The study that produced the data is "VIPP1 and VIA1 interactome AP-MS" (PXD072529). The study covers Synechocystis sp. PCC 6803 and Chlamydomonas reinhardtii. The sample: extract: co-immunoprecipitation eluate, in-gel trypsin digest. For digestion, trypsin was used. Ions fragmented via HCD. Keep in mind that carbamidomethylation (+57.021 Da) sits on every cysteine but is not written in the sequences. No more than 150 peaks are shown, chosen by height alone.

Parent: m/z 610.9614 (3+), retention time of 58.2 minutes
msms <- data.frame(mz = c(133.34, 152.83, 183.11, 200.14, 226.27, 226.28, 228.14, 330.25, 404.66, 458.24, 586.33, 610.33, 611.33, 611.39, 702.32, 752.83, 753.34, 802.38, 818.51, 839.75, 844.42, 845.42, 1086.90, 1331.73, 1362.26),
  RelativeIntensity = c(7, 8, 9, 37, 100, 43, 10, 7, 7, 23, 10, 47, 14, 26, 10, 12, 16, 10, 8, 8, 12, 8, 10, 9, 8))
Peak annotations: [(200.14, "a2"), (228.14, "b2"), (458.24, "y4"), (586.33, "y5"), (702.32, "y12 2+"), (752.83, "y13 2+"), (753.34, "y13 2+ isotope"), (802.38, "y14 2+"), (844.42, "y7"), (845.42, "y7 isotope")]
Peptide call: NLVTDSEDLEEKPGER - 0.90
Modified residues: none | Molecular formula: C75H123N21O32 | Monoisotopic mass: 1829.8643 Da | Precursor mass error: -1.1 ppm | Share of listed intensity explained: 32% | Source protein: Bacterial surface antigen (D15) domain-containing protein (CHLRE_03g175200v5, A8IE32) | Protein positions: 142-157 | Species: Chlamydomonas reinhardtii | Measured neutral mass: 1829.862 Da